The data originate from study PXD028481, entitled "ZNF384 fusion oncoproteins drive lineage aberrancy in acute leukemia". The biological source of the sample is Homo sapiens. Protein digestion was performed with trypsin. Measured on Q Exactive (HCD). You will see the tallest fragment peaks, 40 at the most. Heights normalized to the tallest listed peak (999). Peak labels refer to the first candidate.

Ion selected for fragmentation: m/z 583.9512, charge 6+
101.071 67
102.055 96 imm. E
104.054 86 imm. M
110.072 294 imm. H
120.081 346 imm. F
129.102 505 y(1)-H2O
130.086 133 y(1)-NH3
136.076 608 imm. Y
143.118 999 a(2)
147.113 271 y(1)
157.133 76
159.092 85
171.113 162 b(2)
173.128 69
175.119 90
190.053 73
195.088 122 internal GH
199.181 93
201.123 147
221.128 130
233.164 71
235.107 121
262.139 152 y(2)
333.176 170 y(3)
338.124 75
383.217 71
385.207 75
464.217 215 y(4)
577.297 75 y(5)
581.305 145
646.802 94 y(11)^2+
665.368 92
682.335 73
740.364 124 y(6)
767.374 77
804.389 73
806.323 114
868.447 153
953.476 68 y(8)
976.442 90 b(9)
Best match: GIDFKEDGNILGHKLEYNYN[+0.9840]SHNVYIMADK
Match probability: 50%
Next best: GIDFKEDGNILGHKLEYN[+0.9840]YNSHNVYIMADK (15%); GIDFKEDGNILGHKLEYNYNSHNVYIMADK selected as M+1 (15%)
Measured neutral mass: 3497.664 Da